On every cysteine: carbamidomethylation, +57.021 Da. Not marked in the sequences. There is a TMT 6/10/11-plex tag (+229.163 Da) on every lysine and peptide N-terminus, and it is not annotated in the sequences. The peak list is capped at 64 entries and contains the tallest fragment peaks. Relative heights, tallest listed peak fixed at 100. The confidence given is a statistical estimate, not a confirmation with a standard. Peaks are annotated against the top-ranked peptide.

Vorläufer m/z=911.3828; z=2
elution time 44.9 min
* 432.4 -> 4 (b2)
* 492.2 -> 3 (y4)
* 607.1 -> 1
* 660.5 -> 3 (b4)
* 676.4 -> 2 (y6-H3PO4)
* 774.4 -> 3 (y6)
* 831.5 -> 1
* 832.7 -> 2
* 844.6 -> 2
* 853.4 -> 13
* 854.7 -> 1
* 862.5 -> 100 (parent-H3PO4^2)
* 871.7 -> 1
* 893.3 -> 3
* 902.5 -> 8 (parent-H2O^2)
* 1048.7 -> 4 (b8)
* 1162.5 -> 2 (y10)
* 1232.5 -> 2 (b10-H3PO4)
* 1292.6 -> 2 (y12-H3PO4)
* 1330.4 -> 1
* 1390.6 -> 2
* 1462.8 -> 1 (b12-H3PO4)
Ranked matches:
#1 SDVETATDS[Phospho]DTESR [0.98]
PTMs: phosphorylation on S9
Elemental formula: C65[13C]4H114N18[15N]O36P
Bonds covered: 4 of 13
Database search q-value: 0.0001
Species: Mus musculus
Stretches of unproven order: S1-D2, V3-E4, T5-D8, S9-D10, T11-R14

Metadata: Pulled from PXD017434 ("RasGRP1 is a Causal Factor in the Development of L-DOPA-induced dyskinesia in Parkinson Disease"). Source species: Mus musculus. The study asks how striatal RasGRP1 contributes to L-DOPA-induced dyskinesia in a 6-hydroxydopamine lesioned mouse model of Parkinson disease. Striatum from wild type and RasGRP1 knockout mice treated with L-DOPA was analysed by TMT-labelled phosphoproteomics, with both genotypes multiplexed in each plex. Cleavage enzyme: trypsin. Instrument and fragmentation method: Orbitrap Fusion, CID. Fragment tolerance: 0.5 m/z.